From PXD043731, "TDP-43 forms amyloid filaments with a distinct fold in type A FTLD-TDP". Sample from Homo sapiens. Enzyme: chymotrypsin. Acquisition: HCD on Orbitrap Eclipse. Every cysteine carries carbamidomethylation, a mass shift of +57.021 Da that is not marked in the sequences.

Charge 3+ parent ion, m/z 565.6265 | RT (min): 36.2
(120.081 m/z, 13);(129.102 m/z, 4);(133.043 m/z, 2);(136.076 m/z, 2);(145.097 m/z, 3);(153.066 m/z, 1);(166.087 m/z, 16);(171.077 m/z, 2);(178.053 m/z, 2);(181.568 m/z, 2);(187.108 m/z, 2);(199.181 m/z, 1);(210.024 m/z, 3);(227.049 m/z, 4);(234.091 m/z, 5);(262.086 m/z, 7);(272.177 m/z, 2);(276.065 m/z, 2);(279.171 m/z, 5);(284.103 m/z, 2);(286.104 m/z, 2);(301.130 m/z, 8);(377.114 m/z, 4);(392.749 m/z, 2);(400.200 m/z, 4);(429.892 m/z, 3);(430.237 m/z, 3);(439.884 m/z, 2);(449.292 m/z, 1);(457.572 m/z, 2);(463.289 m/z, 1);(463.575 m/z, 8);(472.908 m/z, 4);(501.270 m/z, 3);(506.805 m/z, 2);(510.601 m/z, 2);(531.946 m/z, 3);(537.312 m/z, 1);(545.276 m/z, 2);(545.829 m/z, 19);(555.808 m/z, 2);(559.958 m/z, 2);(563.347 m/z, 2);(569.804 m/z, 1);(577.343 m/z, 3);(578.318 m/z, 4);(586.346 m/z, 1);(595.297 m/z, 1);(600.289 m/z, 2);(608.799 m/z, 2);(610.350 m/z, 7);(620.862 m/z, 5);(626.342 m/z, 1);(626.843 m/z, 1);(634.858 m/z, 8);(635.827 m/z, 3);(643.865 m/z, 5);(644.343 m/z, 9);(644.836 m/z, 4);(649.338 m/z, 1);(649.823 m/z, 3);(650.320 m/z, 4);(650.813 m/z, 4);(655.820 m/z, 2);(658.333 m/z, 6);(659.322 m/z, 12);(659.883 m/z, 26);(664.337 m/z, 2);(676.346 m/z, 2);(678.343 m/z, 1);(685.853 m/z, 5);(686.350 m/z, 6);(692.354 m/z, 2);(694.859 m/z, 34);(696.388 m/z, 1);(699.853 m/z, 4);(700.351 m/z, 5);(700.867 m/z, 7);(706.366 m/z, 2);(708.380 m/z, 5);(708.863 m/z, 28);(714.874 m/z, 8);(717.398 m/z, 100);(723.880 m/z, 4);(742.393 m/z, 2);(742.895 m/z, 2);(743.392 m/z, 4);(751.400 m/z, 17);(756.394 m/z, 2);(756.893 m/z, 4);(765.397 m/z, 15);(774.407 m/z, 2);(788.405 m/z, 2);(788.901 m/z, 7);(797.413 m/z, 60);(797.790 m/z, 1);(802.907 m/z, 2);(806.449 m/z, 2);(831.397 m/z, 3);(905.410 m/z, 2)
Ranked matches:
1. TCDVEKRSRGQVLF - 99%
Modified residues: only the fixed ones
Molecular formula: C71H119N23O23S
Calculated mass: 1693.8570 Da
Error: +0.4 ppm
Source protein: Band 4.1-like protein 3 (EPB41L3, Q9Y2J2)
Residues: 123-136
Species: Homo sapiens
Observed mass: 1693.858 Da
Residues the ladder does not order: K6-R7, S8-G10
Ions assigned:
* 120.081 = imm(F)
* 133.043 = imm(C(cam))
* 166.087 = y(1)
* 234.091 = a(2)
* 262.086 = b(2)
* 276.065 = int. CD
* 279.171 = y(2)
* 377.114 = b(3)
* 531.946 = y(13)(3+)
* 537.312 = y(9)-NH3(2+)
* 545.829 = y(9)(2+)
* 559.958 = prec-NH3(3+)
* 595.297 = b(10)(2+)
* 610.350 = y(10)(2+)
* 650.320 = b(11)-H2O(2+)
* 650.813 = b(11)-NH3(2+)
* 659.322 = b(11)(2+)
* 659.883 = y(11)(2+)
* 699.853 = b(12)-H2O(2+)
* 700.351 = b(12)-H2O(2+) iso1
* 717.398 = y(12)(2+)
* 756.394 = b(13)-H2O(2+)
* 765.397 = b(13)(2+)
* 788.405 = y(13)-H2O(2+)
* 788.901 = y(13)-NH3(2+)
* 797.413 = y(13)(2+)
* 806.449 = y(7)